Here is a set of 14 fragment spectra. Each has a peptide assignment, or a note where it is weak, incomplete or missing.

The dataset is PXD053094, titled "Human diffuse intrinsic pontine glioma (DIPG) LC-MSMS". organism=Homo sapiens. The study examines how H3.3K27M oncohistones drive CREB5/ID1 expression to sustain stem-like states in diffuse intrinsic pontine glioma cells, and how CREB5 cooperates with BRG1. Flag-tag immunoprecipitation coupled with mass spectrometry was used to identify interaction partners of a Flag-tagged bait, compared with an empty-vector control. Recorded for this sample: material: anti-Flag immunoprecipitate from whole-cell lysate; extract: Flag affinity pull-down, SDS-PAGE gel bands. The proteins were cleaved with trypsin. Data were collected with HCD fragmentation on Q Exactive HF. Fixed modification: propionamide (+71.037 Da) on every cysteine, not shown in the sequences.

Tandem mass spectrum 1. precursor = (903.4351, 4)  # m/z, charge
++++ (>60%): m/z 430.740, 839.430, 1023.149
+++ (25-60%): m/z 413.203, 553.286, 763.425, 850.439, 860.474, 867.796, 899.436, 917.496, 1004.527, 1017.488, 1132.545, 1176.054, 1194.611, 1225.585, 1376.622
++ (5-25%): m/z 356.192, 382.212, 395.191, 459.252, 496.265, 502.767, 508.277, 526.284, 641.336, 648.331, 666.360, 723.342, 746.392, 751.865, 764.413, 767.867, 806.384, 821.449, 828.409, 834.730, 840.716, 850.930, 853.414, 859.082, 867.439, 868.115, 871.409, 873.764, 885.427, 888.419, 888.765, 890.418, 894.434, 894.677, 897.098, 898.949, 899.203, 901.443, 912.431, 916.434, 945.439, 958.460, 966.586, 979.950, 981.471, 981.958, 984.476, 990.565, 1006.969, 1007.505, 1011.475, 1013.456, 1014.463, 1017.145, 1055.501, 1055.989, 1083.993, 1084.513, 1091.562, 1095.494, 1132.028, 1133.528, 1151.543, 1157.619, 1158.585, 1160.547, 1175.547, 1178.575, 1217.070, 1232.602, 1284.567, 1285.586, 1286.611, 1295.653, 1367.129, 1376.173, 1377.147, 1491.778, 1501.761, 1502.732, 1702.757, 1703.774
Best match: ESLTLPSHSLEHLGPPHGGGGGGGSNSSSGPPLGPSHR
Certainty: 90%
Mass error: -5.4 ppm
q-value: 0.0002
Order not fixed by the main ion series: E1-L5, P6-E11, H12-L13, H17-N26, P35-R38
Marked peaks:
m/z 496.265: y4
m/z 553.286: y5
m/z 666.360: y6
m/z 763.425: y7
m/z 382.212: y7++
m/z 860.474: y8
m/z 430.740: y8++
m/z 917.496: y9
m/z 459.252: y9++
m/z 1004.527: y10
m/z 502.767: y10++
m/z 1091.562: y11
m/z 1178.575: y12
m/z 958.460: y22++
m/z 1006.969: y23++
m/z 1055.501: y24++
m/z 1083.993: y25++
m/z 806.384: y27+++
m/z 1023.149: y33+++
m/z 1194.611: b11
m/z 1501.761: b14
m/z 1217.070: b26++
m/z 746.392: y7-NH3
m/z 1703.774: y20-H2O
m/z 1132.028: y26-NH3++
m/z 413.203: b4-H2O
m/z 526.284: b5-H2O
m/z 839.430: b16-H2O++
m/z 1367.129: b30-H2O++
m/z 898.949: prec-H2O++++
m/z 899.203: prec-H2O++++ iso1

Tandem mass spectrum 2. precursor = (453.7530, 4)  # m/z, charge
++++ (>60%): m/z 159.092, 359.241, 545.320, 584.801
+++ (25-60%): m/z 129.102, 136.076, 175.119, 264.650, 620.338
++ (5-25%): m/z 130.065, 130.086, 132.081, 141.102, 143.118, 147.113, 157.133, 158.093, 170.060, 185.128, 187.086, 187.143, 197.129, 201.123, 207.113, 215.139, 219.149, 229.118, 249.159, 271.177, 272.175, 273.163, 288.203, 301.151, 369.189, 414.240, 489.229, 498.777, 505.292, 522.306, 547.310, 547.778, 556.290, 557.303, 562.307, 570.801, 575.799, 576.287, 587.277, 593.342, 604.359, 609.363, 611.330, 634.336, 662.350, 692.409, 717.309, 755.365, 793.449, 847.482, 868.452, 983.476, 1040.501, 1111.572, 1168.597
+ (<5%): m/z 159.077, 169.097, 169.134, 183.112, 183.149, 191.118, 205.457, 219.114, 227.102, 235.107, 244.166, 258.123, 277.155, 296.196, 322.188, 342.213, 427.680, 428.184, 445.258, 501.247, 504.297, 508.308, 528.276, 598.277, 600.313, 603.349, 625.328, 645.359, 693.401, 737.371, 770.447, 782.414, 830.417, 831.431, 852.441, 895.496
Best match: KGDLSLRPEDGVWALR
Certainty: 99%
Mass error: +7.7 ppm
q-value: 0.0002
Order not fixed by the main ion series: K1-D3, L4-R7, P8-E9
Marked peaks:
m/z 175.119: y1
m/z 288.203: y2
m/z 359.241: y3
m/z 545.320: y4
m/z 273.163: y4++
m/z 301.151: b3
m/z 770.447: b7
m/z 498.777: b9++
m/z 1111.572: b10
m/z 556.290: b10++
m/z 1168.597: b11
m/z 584.801: b11++
m/z 634.336: b12++
m/z 158.093: y1-NH3
m/z 271.177: y2-NH3
m/z 342.213: y3-NH3
m/z 264.650: y4-NH3++
m/z 169.097: b2-NH3
m/z 547.778: b10-NH3++
m/z 575.799: b11-H2O++
m/z 576.287: b11-NH3++
m/z 625.328: b12-H2O++
m/z 157.133: internal-AL-CO
m/z 183.112: internal-LS-H2O
m/z 185.128: internal-AL
m/z 201.123: internal-LS
m/z 227.102: internal-PE
m/z 229.118: internal-DL
m/z 258.123: internal-WA
m/z 159.092: immonium W

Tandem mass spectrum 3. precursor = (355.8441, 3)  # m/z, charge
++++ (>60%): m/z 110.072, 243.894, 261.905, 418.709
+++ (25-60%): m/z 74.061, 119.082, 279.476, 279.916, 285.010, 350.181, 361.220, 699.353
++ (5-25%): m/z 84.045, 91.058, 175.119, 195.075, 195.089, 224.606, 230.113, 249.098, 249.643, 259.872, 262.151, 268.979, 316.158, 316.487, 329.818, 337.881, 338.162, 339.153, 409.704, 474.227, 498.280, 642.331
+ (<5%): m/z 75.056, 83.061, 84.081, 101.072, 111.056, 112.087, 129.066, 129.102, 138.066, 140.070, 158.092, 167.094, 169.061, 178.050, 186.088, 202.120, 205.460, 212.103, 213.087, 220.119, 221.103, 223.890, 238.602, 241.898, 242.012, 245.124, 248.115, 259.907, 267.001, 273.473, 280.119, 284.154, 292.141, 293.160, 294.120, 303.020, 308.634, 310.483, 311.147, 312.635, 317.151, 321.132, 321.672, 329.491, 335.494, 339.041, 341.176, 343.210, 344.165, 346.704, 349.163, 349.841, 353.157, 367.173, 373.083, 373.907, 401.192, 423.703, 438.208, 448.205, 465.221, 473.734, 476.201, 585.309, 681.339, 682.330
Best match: TQHGGSHVSR
Certainty: 99%
Mass error: -0.6 ppm
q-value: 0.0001
Order not fixed by the main ion series: T1-Q2
Marked peaks:
m/z 175.119: y1
m/z 262.151: y2
m/z 361.220: y3
m/z 498.280: y4
m/z 249.643: y4++
m/z 585.309: y5
m/z 293.160: y5++
m/z 642.331: y6
m/z 321.672: y6++
m/z 699.353: y7
m/z 350.181: y7++
m/z 418.709: y8++
m/z 279.476: y8+++
m/z 230.113: b2
m/z 367.173: b3
m/z 353.157: b7++
m/z 158.092: y1-NH3
m/z 245.124: y2-NH3
m/z 343.210: y3-H2O
m/z 284.154: y5-H2O++
m/z 681.339: y7-H2O
m/z 682.330: y7-NH3
m/z 341.176: y7-H2O++
m/z 409.704: y8-H2O++
m/z 473.734: y9-H2O++
m/z 474.227: y9-NH3++
m/z 212.103: b2-H2O
m/z 213.087: b2-NH3
m/z 349.163: b3-H2O
m/z 74.061: a1
m/z 202.120: a2
m/z 349.841: prec-H2O+++
m/z 167.094: internal-HG-CO
m/z 195.089: internal-HG
m/z 84.045: immonium Q-NH3
m/z 101.072: immonium Q
m/z 110.072: immonium H
m/z 112.087: immonium R-NH3

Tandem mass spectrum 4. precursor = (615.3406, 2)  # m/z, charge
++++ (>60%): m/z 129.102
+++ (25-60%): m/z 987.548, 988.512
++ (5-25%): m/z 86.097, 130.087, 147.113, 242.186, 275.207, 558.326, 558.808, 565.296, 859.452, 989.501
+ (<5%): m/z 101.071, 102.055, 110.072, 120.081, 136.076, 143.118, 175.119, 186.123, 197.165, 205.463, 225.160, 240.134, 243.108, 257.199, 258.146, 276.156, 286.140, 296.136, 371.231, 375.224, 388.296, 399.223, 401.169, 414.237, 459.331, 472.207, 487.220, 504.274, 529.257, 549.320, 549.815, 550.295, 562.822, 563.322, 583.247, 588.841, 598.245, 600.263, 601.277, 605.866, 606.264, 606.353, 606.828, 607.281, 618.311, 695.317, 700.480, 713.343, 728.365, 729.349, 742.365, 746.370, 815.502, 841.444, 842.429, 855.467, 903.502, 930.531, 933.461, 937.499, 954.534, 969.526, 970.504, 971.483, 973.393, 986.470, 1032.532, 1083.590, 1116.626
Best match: LKELQNEVEK
Certainty: 99%
Mass error: +0.3 ppm
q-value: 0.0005
Order not fixed by the main ion series: none
Marked peaks:
m/z 147.113: y1
m/z 276.156: y2
m/z 375.224: y3
m/z 504.274: y4
m/z 618.311: y5
m/z 746.370: y6
m/z 859.452: y7
m/z 988.512: y8
m/z 558.808: y9++
m/z 242.186: b2
m/z 371.231: b3
m/z 855.467: b7
m/z 954.534: b8
m/z 1083.590: b9
m/z 129.102: y1-H2O
m/z 130.087: y1-NH3
m/z 258.146: y2-H2O
m/z 601.277: y5-NH3
m/z 728.365: y6-H2O
m/z 729.349: y6-NH3
m/z 841.444: y7-H2O
m/z 842.429: y7-NH3
m/z 971.483: y8-NH3
m/z 550.295: y9-NH3++
m/z 225.160: b2-NH3
m/z 937.499: b8-NH3
m/z 606.828: prec-NH3++
m/z 472.207: internal-NEVE
m/z 86.097: immonium L/I
m/z 101.071: immonium Q
m/z 102.055: immonium E

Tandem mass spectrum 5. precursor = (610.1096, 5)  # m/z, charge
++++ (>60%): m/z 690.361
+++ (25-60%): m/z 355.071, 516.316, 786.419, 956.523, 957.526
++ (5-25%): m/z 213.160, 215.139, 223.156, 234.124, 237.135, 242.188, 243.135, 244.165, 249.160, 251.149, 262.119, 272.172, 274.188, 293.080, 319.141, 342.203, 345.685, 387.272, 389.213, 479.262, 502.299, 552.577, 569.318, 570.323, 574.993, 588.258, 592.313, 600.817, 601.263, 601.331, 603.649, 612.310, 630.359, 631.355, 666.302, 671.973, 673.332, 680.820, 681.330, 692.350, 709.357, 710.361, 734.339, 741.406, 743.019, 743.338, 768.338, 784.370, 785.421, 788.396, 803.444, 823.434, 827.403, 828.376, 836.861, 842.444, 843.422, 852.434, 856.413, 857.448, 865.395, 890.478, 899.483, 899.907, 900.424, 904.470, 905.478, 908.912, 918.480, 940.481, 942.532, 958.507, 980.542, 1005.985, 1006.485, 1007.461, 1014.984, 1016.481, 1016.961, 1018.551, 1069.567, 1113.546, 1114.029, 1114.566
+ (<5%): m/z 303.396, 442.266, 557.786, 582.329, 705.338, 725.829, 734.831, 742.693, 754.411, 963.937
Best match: LVEIVHPSQEEDRHSNASQSLCEIVR
Certainty: 90%
Mass error: +5.8 ppm
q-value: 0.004
Order not fixed by the main ion series: L1-V2, I4-S18, V25-R26
Marked peaks:
m/z 274.188: y2
m/z 387.272: y3
m/z 516.316: y4
m/z 690.361: y5
m/z 345.685: y5++
m/z 803.444: y6
m/z 890.478: y7
m/z 213.160: b2
m/z 342.203: b3
m/z 1014.984: b18++
m/z 673.332: y5-NH3
m/z 786.419: y6-NH3
m/z 1005.985: b18-H2O++
m/z 1006.485: b18-NH3++
m/z 1114.029: b20-NH3++
m/z 479.262: internal-EIVH

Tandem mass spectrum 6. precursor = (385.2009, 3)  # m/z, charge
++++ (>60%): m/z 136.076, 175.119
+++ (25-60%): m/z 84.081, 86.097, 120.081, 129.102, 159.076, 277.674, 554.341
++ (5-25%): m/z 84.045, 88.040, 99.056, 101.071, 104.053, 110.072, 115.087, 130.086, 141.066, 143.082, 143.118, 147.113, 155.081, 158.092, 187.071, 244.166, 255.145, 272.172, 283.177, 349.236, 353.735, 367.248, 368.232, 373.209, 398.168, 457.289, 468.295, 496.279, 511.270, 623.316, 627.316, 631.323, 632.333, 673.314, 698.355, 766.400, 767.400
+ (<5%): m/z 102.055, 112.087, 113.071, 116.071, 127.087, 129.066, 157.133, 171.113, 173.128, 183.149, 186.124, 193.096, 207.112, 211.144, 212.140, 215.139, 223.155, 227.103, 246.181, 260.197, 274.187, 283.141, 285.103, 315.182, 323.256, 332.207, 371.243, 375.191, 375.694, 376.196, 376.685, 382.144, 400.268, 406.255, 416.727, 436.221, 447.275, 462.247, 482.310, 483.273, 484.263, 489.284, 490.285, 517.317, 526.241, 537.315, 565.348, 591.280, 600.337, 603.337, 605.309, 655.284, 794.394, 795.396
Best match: SSSTEPPPPVR
Certainty: 90%
Mass error: +2.9 ppm
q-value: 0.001
Order not fixed by the main ion series: S1-P6
Marked peaks:
m/z 175.119: y1
m/z 274.187: y2
m/z 371.243: y3
m/z 186.124: y3++
m/z 468.295: y4
m/z 565.348: y5
m/z 283.177: y5++
m/z 158.092: y1-NH3
m/z 84.045: immonium E-H2O
m/z 102.055: immonium E
m/z 112.087: immonium R-NH3

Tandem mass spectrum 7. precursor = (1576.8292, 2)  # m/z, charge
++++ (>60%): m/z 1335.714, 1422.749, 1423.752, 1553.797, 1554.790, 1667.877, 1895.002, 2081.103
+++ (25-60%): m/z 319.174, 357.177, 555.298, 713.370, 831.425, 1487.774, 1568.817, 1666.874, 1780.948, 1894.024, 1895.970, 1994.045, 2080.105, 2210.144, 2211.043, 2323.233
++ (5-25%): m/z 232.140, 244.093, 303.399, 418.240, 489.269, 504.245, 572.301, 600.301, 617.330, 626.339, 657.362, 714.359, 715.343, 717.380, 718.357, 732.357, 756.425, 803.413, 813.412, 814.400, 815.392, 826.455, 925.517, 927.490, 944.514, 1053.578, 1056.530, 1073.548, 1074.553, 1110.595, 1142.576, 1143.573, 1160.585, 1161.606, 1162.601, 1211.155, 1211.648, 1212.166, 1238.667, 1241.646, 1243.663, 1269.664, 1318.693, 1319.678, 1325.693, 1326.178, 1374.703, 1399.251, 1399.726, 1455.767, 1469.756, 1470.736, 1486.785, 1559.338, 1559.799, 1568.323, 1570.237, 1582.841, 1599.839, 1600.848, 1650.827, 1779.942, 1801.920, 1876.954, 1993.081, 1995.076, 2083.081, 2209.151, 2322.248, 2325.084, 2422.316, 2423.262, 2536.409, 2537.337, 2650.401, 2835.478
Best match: NELFLDVLESVNLLMSPQGQVLSAHVSGR
Certainty: 99%
Mass error: +3.3 ppm
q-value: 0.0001
Order not fixed by the main ion series: N1-E2, G28-R29
Marked peaks:
m/z 232.140: y2
m/z 319.174: y3
m/z 418.240: y4
m/z 555.298: y5
m/z 626.339: y6
m/z 713.370: y7
m/z 826.455: y8
m/z 925.517: y9
m/z 1053.578: y10
m/z 1110.595: y11
m/z 1238.667: y12
m/z 1335.714: y13
m/z 1422.749: y14
m/z 1553.797: y15
m/z 1666.874: y16
m/z 1779.942: y17
m/z 1894.024: y18
m/z 1993.081: y19
m/z 2080.105: y20
m/z 2209.151: y21
m/z 2322.248: y22
m/z 1161.606: y22++
m/z 1211.155: y23++
m/z 244.093: b2
m/z 357.177: b3
m/z 504.245: b4
m/z 617.330: b5
m/z 732.357: b6
m/z 831.425: b7
m/z 944.514: b8
m/z 1073.548: b9
m/z 1160.585: b10
m/z 1486.785: b13
m/z 1599.839: b14
m/z 1318.693: y13-NH3
m/z 1876.954: y18-NH3
m/z 600.301: b5-NH3
m/z 714.359: b6-H2O
m/z 715.343: b6-NH3
m/z 813.412: b7-H2O
m/z 814.400: b7-NH3
m/z 927.490: b8-NH3
m/z 1056.530: b9-NH3
m/z 1142.576: b10-H2O
m/z 1143.573: b10-NH3
m/z 1241.646: b11-H2O
m/z 1469.756: b13-NH3
m/z 1582.841: b14-NH3
m/z 2083.081: b19-NH3
m/z 2210.144: b20-H2O
m/z 2423.262: b22-NH3
m/z 1568.323: prec-NH3++
m/z 489.269: internal-LFLD
m/z 1074.553: b9 iso1
m/z 1211.648: y23++ iso1
m/z 1423.752: y14 iso1
m/z 1554.790: y15 iso1
m/z 1568.817: prec-NH3++ iso1
m/z 1600.848: b14 iso1
m/z 1667.877: y16 iso1
m/z 1780.948: y17 iso1
m/z 2081.103: y20 iso1

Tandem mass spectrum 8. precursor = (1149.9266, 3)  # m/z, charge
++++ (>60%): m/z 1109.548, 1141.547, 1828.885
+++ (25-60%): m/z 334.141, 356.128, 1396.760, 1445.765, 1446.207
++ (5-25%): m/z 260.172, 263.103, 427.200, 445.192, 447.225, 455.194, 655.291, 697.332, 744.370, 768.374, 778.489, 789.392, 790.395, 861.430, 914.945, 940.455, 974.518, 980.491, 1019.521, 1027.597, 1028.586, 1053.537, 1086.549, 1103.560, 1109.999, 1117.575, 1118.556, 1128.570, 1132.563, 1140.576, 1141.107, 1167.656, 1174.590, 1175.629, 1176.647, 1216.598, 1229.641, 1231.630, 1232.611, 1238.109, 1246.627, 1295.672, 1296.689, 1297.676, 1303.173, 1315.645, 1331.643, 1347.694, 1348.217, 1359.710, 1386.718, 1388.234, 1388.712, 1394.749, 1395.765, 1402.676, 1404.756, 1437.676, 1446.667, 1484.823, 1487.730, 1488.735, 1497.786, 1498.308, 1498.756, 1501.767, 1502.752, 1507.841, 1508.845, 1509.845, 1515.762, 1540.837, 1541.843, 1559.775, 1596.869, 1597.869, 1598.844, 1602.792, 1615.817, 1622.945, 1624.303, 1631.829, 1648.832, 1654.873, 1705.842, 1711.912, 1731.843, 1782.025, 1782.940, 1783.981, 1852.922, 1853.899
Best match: TVEDLDGLIQQIYRDQDLTQEIAMEHFVK
Certainty: 90%
Mass error: +16.0 ppm
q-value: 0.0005
Order not fixed by the main ion series: T1-V2, L5-D6, I12-Y13, R14-D17, L18-T19, M24-K29
Marked peaks:
m/z 790.395: y6
m/z 861.430: y7
m/z 974.518: y8
m/z 1103.560: y9
m/z 1231.630: y10
m/z 1445.765: y12
m/z 980.491: y16++
m/z 1118.556: y18++
m/z 1246.627: y20++
m/z 1303.173: y21++
m/z 1359.710: y22++
m/z 1388.234: y23++
m/z 1559.775: y26++
m/z 1624.303: y27++
m/z 445.192: b4
m/z 1488.735: b13
m/z 1086.549: y9-NH3
m/z 1315.645: y11-NH3
m/z 1109.548: y18-H2O++
m/z 1238.109: y20-NH3++
m/z 1615.817: y27-NH3++
m/z 655.291: b6-H2O

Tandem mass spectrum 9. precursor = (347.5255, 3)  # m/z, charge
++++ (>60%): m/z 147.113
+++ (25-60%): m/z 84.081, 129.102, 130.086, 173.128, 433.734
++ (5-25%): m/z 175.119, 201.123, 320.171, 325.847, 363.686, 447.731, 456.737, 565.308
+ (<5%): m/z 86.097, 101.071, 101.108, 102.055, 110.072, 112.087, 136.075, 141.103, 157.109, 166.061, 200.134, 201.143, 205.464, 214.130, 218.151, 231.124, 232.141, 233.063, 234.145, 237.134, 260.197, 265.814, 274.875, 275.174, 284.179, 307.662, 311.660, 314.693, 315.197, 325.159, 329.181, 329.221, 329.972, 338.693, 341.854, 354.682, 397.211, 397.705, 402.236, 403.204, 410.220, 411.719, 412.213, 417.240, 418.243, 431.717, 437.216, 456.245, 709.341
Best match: RRNPDSPAK
Certainty: 99%
Mass error: +2.3 ppm
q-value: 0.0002
Order not fixed by the main ion series: P4-D5
Marked peaks:
m/z 147.113: y1
m/z 218.151: y2
m/z 402.236: y4
m/z 307.662: y6++
m/z 157.109: b2++
m/z 214.130: b3++
m/z 320.171: b5++
m/z 363.686: b6++
m/z 412.213: b7++
m/z 447.731: b8++
m/z 129.102: y1-H2O
m/z 130.086: y1-NH3
m/z 201.123: y2-NH3
m/z 433.734: y8-H2O++
m/z 311.660: b5-NH3++
m/z 709.341: b6-NH3
m/z 354.682: b6-H2O++
m/z 403.204: b7-H2O++
m/z 84.081: immonium K-NH3
m/z 101.108: immonium K
m/z 112.087: immonium R-NH3

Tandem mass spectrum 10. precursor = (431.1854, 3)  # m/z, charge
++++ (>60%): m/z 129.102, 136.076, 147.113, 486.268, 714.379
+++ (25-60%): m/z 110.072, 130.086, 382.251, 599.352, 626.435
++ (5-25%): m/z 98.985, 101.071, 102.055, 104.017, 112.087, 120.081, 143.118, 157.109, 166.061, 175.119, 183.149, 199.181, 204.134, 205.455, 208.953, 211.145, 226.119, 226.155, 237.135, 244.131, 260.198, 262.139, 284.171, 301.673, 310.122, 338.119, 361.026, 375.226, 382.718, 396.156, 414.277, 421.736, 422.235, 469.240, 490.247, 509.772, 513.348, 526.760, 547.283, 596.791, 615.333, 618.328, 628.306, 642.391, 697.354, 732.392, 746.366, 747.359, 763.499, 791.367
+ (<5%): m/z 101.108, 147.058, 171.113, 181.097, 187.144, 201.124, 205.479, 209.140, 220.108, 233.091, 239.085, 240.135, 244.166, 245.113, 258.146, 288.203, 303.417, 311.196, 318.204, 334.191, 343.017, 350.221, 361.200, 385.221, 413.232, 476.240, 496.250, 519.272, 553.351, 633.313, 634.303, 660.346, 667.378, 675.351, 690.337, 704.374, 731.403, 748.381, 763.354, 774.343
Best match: YCYYNETHK
Certainty: 99%
Mass error: +0.3 ppm
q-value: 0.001
Order not fixed by the main ion series: Y1-C2, N5-E6
Marked peaks:
m/z 147.113: y1
m/z 284.171: y2
m/z 385.221: y3
m/z 628.306: y5
m/z 791.367: y6
m/z 338.119: b2
m/z 129.102: y1-H2O
m/z 130.086: y1-NH3
m/z 496.250: y4-H2O
m/z 774.343: y6-NH3
m/z 310.122: a2
m/z 101.108: immonium K
m/z 102.055: immonium E
m/z 110.072: immonium H
m/z 136.076: immonium Y

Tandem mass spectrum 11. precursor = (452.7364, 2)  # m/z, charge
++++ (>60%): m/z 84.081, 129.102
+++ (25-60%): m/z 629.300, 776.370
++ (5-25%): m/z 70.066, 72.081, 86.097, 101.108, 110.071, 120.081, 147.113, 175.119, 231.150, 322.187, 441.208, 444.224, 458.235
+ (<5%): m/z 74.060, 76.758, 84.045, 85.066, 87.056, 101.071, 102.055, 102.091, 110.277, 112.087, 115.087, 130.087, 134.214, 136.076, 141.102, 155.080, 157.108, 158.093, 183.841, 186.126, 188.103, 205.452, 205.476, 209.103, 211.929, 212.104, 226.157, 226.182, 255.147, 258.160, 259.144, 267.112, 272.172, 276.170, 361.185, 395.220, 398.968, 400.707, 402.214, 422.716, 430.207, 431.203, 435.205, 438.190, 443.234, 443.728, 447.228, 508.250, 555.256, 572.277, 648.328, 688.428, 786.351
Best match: KFGNPGER
Certainty: 99%
Mass error: +2.2 ppm
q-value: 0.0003
Order not fixed by the main ion series: G6-E7
Marked peaks:
m/z 175.119: y1
m/z 361.185: y3
m/z 458.235: y4
m/z 572.277: y5
m/z 629.300: y6
m/z 776.370: y7
m/z 276.170: b2
m/z 157.108: y1-H2O
m/z 158.093: y1-NH3
m/z 441.208: y4-NH3
m/z 555.256: y5-NH3
m/z 258.160: b2-H2O
m/z 259.144: b2-NH3
m/z 430.207: b4-NH3
m/z 101.108: a1
m/z 443.728: prec-H2O++
m/z 444.224: prec-NH3++
m/z 155.080: internal-PG
m/z 212.104: internal-NP
m/z 70.066: immonium P
m/z 84.045: immonium E-H2O
m/z 84.081: immonium K-NH3
m/z 87.056: immonium N
m/z 102.055: immonium E
m/z 112.087: immonium R-NH3
m/z 120.081: immonium F

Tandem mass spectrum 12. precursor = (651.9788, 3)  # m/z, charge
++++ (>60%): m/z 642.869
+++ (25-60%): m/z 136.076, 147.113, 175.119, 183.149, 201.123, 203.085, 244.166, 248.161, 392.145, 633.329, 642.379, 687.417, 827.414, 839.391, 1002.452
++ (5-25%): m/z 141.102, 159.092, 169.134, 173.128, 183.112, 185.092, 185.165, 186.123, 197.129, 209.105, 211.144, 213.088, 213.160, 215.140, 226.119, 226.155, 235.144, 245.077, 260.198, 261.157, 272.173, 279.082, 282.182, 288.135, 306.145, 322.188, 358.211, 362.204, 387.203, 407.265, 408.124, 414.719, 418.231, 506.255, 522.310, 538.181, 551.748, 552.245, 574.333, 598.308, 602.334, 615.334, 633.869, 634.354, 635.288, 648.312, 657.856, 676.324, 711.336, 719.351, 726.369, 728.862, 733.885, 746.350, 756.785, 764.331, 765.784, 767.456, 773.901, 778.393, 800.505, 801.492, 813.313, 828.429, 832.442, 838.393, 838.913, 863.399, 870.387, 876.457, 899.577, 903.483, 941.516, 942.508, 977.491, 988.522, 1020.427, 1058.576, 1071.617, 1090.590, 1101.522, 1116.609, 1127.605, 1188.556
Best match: M[Oxidation]METMDQGDVIIRPSSK
Certainty: 45%
Next best: MM[Oxidation]ETMDQGDVIIRPSSK (40%)
The fragments leave the site open.
Marked peaks (first sequence):
m/z 147.113: y1
m/z 418.231: y4
m/z 574.333: y5
m/z 687.417: y6
m/z 800.505: y7
m/z 899.577: y8
m/z 1071.617: y10
m/z 657.856: y12++
m/z 773.901: y14++
m/z 279.082: b2
m/z 408.124: b3

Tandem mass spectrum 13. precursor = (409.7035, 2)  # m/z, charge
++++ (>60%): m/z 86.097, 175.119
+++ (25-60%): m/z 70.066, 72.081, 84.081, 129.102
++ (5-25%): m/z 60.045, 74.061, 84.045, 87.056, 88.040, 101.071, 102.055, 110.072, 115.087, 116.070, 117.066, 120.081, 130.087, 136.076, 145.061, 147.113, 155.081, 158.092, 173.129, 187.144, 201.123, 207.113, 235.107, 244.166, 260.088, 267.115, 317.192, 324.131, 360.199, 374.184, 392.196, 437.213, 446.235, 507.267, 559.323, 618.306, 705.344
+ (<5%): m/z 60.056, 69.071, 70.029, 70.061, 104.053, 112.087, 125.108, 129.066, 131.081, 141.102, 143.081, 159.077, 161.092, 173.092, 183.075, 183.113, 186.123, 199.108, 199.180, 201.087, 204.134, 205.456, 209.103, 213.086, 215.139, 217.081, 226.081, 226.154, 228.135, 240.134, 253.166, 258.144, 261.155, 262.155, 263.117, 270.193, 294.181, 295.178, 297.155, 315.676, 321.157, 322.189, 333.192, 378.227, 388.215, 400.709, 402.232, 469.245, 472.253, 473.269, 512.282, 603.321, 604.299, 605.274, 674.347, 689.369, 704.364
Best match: SGDLEAAR
Certainty: 98%
Mass error: -0.7 ppm
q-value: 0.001
Order not fixed by the main ion series: S1-G2
Marked peaks:
m/z 175.119: y1
m/z 317.192: y3
m/z 446.235: y4
m/z 559.323: y5
m/z 674.347: y6
m/z 145.061: b2
m/z 260.088: b3
m/z 158.092: y1-NH3
m/z 60.045: a1
m/z 117.066: a2
m/z 84.045: immonium E-H2O
m/z 86.097: immonium L/I
m/z 88.040: immonium D
m/z 102.055: immonium E
m/z 112.087: immonium R-NH3

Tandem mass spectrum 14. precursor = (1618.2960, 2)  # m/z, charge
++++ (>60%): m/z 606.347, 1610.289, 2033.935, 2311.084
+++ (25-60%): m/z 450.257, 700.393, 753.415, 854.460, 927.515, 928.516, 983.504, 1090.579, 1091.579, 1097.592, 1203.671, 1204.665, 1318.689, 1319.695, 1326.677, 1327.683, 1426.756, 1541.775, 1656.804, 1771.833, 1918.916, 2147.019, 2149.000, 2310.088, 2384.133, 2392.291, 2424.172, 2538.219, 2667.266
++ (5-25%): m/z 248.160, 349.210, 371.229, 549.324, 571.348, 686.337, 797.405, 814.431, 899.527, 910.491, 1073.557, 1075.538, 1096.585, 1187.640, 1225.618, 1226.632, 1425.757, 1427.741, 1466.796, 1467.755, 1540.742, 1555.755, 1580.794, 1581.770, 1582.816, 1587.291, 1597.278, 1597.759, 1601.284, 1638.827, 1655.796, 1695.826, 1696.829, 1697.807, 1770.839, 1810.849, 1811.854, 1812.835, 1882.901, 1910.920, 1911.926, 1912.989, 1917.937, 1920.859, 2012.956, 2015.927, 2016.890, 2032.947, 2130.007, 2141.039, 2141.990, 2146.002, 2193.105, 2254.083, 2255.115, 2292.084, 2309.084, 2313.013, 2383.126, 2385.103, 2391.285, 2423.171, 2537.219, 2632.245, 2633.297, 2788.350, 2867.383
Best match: KIESLENLYLDFDDDVTELETFGVTTTK
Certainty: 99%
Mass error: +2.1 ppm
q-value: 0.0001
Order not fixed by the main ion series: K1-E3, S4-L5, T27-K28
Marked peaks:
m/z 248.160: y2
m/z 349.210: y3
m/z 450.257: y4
m/z 549.324: y5
m/z 606.347: y6
m/z 753.415: y7
m/z 854.460: y8
m/z 983.504: y9
m/z 1096.585: y10
m/z 1225.618: y11
m/z 1326.677: y12
m/z 1425.757: y13
m/z 1655.796: y15
m/z 1770.839: y16
m/z 2032.947: y18
m/z 2146.002: y19
m/z 2309.084: y20
m/z 371.229: b3
m/z 571.348: b5
m/z 700.393: b6
m/z 814.431: b7
m/z 927.515: b8
m/z 1090.579: b9
m/z 1203.671: b10
m/z 1318.689: b11
m/z 1580.794: b13
m/z 1695.826: b14
m/z 1810.849: b15
m/z 2015.927: y18-NH3
m/z 2292.084: y20-NH3
m/z 797.405: b7-NH3
m/z 910.491: b8-NH3
m/z 1073.557: b9-NH3
m/z 928.516: b8 iso1
m/z 1091.579: b9 iso1
m/z 1097.592: y10 iso1
m/z 1204.665: b10 iso1
m/z 1319.695: b11 iso1
m/z 1327.683: y12 iso1
m/z 1426.756: y13 iso1
m/z 1696.829: b14 iso1